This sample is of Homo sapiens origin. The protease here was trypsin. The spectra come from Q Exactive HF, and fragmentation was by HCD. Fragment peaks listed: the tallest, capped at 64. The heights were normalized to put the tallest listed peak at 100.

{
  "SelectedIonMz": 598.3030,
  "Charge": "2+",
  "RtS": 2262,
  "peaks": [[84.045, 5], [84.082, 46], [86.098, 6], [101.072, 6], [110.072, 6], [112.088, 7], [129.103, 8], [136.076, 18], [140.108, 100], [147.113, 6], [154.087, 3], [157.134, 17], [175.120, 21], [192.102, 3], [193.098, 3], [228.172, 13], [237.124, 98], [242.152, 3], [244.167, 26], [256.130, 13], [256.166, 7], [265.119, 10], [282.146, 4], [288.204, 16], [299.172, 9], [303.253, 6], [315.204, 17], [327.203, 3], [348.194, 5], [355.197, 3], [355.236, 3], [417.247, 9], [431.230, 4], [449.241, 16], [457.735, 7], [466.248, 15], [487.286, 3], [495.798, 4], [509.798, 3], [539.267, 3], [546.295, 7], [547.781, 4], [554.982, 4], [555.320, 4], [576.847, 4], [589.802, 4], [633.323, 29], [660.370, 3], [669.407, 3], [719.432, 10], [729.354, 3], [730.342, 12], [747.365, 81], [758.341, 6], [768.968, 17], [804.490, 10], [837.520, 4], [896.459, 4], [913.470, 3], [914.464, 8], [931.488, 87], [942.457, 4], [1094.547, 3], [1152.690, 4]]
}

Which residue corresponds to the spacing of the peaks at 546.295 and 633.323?
For a gap of 87.028, the match is serine (S), with residue mass 87.032.

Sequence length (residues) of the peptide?
9 amino acid residues.

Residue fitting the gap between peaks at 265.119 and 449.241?
Taking the difference yields 184.122, in agreement with lysine (K) with propionylation, residue mass 184.121.

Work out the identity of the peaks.
84.05  immonium E-H2O
86.10  immonium L/I
112.09  immonium R-NH3
136.08  immonium Y
175.12  y1
237.12  a2
265.12  b2
282.15  b4^2
288.20  y2
299.17  int K[+56.0262]N
348.19  int YK[+56.0262]
417.25  y3
431.23  b3-H2O
449.24  b3
457.74  y7-NH3^2
466.25  y7^2
539.27  y8-NH3^2
546.30  y4
547.78  y8^2
633.32  y5
729.35  y6-H2O
730.34  y6-NH3
747.37  y6
913.47  y7-H2O
914.46  y7-NH3
931.49  y7
1094.55  y8

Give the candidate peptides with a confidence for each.
- TYK[+56.0262]NSEELR (confidence 0.90)

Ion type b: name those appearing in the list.
b2, b3 and b4.

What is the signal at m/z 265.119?
m/z 265.119 is identified as b2, representing the first 2 residues (TY), charge 1+.

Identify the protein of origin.
Proteasome inhibitor PI31 subunit (PSMF1, Q92530), residues 123 to 131.